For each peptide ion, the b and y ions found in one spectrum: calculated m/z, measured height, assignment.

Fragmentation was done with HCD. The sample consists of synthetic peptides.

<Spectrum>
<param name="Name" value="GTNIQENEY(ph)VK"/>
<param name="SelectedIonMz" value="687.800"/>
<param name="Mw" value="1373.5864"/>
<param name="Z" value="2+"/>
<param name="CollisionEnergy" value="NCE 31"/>
<mzs>147.113 159.076 246.181 273.119 386.203 489.211 618.253 732.296 861.339 989.398 1102.482 1216.525</mzs>
<intensities>999 110 90 959 290 370 130 799 689 350 500 120</intensities>
<ann>"y(1)" "b(2)" "y(2)" "b(3)" "b(4)" "y(3)" "y(4)" "y(5)" "y(6)" "y(7)" "y(8)" "y(9)"</ann>
</Spectrum>

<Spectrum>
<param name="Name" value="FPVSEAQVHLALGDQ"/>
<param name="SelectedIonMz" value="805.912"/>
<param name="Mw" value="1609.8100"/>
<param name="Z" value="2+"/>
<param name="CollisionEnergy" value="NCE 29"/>
<mzs>147.076 245.128 262.103 319.125 344.197 431.229 432.209 498.251 503.246 554.793 560.271 590.311 590.801 616.330 631.309 634.318 646.854 675.364 683.852 732.378 732.878 753.389 759.367 852.457 858.436 980.516 995.495 1051.553 1108.579 1179.616 1180.596 1267.628 1292.700 1349.721 1366.696 1463.749 1464.748</mzs>
<intensities>460 999 250 290 390 150 460 470 260 470 150 819 280 130 110 20 310 100 20 539 699 400 110 160 150 110 250 300 260 330 280 859 180 90 390 60 110</intensities>
<ann>"y(1)" "b(2)" "y(2)" "y(3)" "b(3)" "b(4)" "y(4)" "b(9)^2" "y(5)" "b(10)^2" "b(5)" "b(11)^2" "y(11)^2" "y(6)" "b(6)" "y(12)^2" "b(12)^2" "b(13)^2" "y(13)^2" "y(14)^2" "b(14)^2" "y(7)" "b(7)" "y(8)" "b(8)" "y(9)" "b(9)" "y(10)" "b(10)" "b(11)" "y(11)" "y(12)" "b(12)" "b(13)" "y(13)" "y(14)" "b(14)"</ann>
</Spectrum>

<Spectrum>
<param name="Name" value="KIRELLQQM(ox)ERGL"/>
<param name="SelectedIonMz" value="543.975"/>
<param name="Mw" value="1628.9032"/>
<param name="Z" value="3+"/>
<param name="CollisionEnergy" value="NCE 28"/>
<mzs>132.102 311.155 320.711 345.224 375.184 377.253 439.213 441.282 474.267 495.755 505.311 578.829 621.302 640.414 694.869 749.361 749.912 751.411 753.498 877.420 881.557</mzs>
<intensities>143 112 71 194 143 846 133 928 489 102 387 133 775 275 357 999 92 795 540 296 306</intensities>
<ann>"y(1)" "y(5)^2" "b(5)^2" "y(3)" "y(6)^2" "b(6)^2" "y(7)^2" "b(7)^2" "y(4)" "y(8)^2" "b(8)^2" "b(9)^2" "y(5)" "b(5)" "y(11)^2" "y(6)" "b(12)^2" "y(12)^2" "b(6)" "y(7)" "b(7)"</ann>
</Spectrum>

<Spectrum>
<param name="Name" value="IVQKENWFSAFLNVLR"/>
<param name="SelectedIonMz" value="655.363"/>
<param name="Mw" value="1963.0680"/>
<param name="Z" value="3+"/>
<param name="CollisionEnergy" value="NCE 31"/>
<mzs>175.119 213.160 288.203 341.218 381.237 387.271 501.314 614.398 712.399 761.467 812.436 832.504 876.465 898.478 919.536 925.999 1066.604 1252.684</mzs>
<intensities>110 370 90 100 60 80 679 799 100 759 200 559 120 130 999 80 200 210</intensities>
<ann>"y(1)" "b(2)" "y(2)" "b(3)" "y(6)^2" "y(3)" "y(4)" "y(5)" "b(6)" "y(6)" "y(13)^2" "y(7)" "y(14)^2" "b(7)" "y(8)" "y(15)^2" "y(9)" "y(10)"</ann>
</Spectrum>

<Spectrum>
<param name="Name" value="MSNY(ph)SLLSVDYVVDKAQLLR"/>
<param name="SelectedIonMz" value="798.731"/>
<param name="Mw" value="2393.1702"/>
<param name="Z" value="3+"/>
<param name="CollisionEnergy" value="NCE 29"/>
<mzs>175.119 219.080 333.123 364.742 422.256 471.790 529.346 576.152 600.383 602.856 660.370 709.904 728.478 753.420 809.962 843.505 866.504 889.353 910.020 942.573 1031.535 1041.641 1088.556 1132.072 1190.480 1204.705 1319.732 1505.832</mzs>
<intensities>140 180 60 170 50 120 110 260 190 190 230 290 180 999 949 270 350 130 899 440 539 150 350 230 60 70 190 70</intensities>
<ann>"y(1)" "b(2)" "b(3)" "y(6)^2" "y(7)^2" "y(8)^2" "y(4)" "b(4)" "y(5)" "y(10)^2" "y(11)^2" "y(12)^2" "y(6)" "y(13)^2" "y(14)^2" "y(7)" "y(15)^2" "b(7)" "y(16)^2" "y(8)" "y(17)^2" "y(9)" "y(18)^2" "y(19)^2" "b(10)" "y(10)" "y(11)" "y(13)"</ann>
</Spectrum>

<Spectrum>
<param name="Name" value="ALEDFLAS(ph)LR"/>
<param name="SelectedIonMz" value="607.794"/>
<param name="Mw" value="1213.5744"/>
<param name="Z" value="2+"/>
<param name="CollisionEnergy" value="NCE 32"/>
<mzs>175.119 185.128 288.203 314.171 429.198 455.201 526.238 576.266 639.323 786.391 901.418 1030.460</mzs>
<intensities>250 999 290 120 130 210 200 90 270 310 360 300</intensities>
<ann>"y(1)" "b(2)" "y(2)" "b(3)" "b(4)" "y(3)" "y(4)" "b(5)" "y(5)" "y(6)" "y(7)" "y(8)"</ann>
</Spectrum>

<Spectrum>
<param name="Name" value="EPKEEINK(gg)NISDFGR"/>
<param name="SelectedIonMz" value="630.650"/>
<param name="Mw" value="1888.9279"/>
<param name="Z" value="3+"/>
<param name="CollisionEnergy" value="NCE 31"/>
<mzs>175.119 232.140 347.680 379.209 484.240 494.236 525.770 581.268 582.791 613.283 639.333 694.352 726.367 768.376 808.395 832.424 840.410 1050.533</mzs>
<intensities>30 30 10 240 20 130 70 999 40 50 10 350 10 10 310 40 50 30</intensities>
<ann>"y(1)" "y(2)" "y(6)^2" "y(3)" "b(4)" "y(4)" "y(8)^2" "y(5)" "y(9)^2" "b(5)" "y(10)^2" "y(6)" "b(6)" "y(12)^2" "y(7)" "y(13)^2" "b(7)" "y(8)"</ann>
</Spectrum>

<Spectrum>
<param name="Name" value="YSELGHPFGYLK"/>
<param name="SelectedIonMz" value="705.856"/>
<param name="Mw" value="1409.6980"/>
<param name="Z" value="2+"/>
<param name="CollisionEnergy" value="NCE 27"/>
<mzs>147.113 251.103 260.197 380.145 423.260 431.235 459.745 466.219 480.282 493.229 516.287 550.251 576.261 580.809 624.325 627.350 687.310 724.403 784.362 861.462 918.483 931.431 988.452 1031.567 1151.516 1160.610 1247.642 1264.600</mzs>
<intensities>240 170 180 270 40 40 40 20 120 80 180 20 30 210 470 80 450 999 10 190 619 50 60 250 230 140 100 210</intensities>
<ann>"y(1)" "b(2)" "y(2)" "b(3)" "y(3)" "y(7)^2" "y(8)^2" "b(8)^2" "y(4)" "b(4)" "y(9)^2" "b(5)" "b(10)^2" "y(10)^2" "y(11)^2" "y(5)" "b(6)" "y(6)" "b(7)" "y(7)" "y(8)" "b(8)" "b(9)" "y(9)" "b(10)" "y(10)" "y(11)" "b(11)"</ann>
</Spectrum>

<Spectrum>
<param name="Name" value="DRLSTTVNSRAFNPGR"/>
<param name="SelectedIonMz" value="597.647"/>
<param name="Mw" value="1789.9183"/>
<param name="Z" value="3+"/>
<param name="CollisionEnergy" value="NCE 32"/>
<mzs>175.119 272.135 329.193 443.236 444.233 452.741 509.762 559.297 565.799 573.299 590.305 601.318 609.821 660.344 661.342 674.347 674.852 703.860 731.873 760.402 773.415 808.911 887.458</mzs>
<intensities>140 50 60 30 10 10 10 999 70 20 60 20 50 70 100 80 30 180 150 170 40 80 40</intensities>
<ann>"y(1)" "b(2)" "y(3)" "y(4)" "b(8)^2" "y(8)^2" "y(9)^2" "y(10)^2" "b(10)^2" "b(5)" "y(5)" "b(11)^2" "y(11)^2" "y(12)^2" "y(6)" "b(6)" "b(12)^2" "y(13)^2" "b(13)^2" "y(14)^2" "b(7)" "b(15)^2" "b(8)"</ann>
</Spectrum>

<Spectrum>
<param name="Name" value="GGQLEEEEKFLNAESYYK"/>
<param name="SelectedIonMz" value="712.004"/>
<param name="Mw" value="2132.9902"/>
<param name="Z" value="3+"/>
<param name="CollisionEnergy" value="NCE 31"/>
<mzs>115.050 147.113 243.109 310.176 356.193 473.239 485.235 560.271 614.278 631.824 687.830 689.314 696.346 760.351 760.867 825.388 874.394 889.910 946.452 987.478 1000.458 1134.547 1147.527 1262.642</mzs>
<intensities>360 280 999 350 160 150 110 390 40 140 40 270 180 360 200 480 659 829 799 380 40 420 130 80</intensities>
<ann>"b(2)" "y(1)" "b(3)" "y(2)" "b(4)" "y(3)" "b(5)" "y(4)" "b(6)" "y(10)^2" "b(12)^2" "y(5)" "y(11)^2" "y(6)" "y(12)^2" "y(13)^2" "y(7)" "y(14)^2" "y(15)^2" "y(8)" "b(9)" "y(9)" "b(10)" "y(10)"</ann>
</Spectrum>

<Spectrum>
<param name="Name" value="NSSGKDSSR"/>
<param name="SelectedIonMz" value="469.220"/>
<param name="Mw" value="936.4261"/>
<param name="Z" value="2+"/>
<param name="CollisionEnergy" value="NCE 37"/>
<mzs>175.119 202.082 262.151 289.114 296.656 325.167 349.183 368.683 412.199 464.210 592.305 649.326 736.358 823.390</mzs>
<intensities>220 290 70 20 110 230 689 490 480 999 180 699 799 200</intensities>
<ann>"y(1)" "b(2)" "y(2)" "b(3)" "y(5)^2" "y(6)^2" "y(3)" "y(7)^2" "y(8)^2" "y(4)" "y(5)" "y(6)" "y(7)" "y(8)"</ann>
</Spectrum>

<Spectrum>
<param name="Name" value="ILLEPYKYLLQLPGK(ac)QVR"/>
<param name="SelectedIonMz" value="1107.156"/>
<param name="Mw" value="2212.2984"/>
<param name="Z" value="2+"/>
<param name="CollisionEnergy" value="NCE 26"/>
<mzs>175.119 227.175 340.259 469.302 726.426 839.510 873.009 937.530 967.568 994.072 1020.576 1080.652 1133.661 1193.736 1246.745 1356.800 1374.803 1487.887 1745.011</mzs>
<intensities>50 90 100 90 779 320 999 100 320 290 140 360 180 290 90 410 170 250 320</intensities>
<ann>"y(1)" "b(2)" "b(3)" "b(4)" "y(6)" "y(7)" "y(14)^2" "y(15)^2" "y(8)" "y(16)^2" "b(8)" "y(9)" "b(9)" "y(10)" "b(10)" "y(11)" "b(11)" "b(12)" "y(14)"</ann>
</Spectrum>

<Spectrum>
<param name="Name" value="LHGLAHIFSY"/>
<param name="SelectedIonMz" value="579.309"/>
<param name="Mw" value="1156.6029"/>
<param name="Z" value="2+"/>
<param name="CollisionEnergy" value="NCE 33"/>
<mzs>182.081 251.150 269.113 308.172 315.180 371.722 416.182 421.256 445.256 488.772 492.293 522.767 629.352 666.325 737.362 742.436 889.504 907.467</mzs>
<intensities>310 769 390 110 829 320 90 70 120 40 559 330 999 70 30 200 60 260</intensities>
<ann>"y(1)" "b(2)" "y(2)" "b(3)" "b(6)^2" "b(7)^2" "y(3)" "b(4)" "b(8)^2" "b(9)^2" "b(5)" "y(9)^2" "b(6)" "y(5)" "y(6)" "b(7)" "b(8)" "y(8)"</ann>
</Spectrum>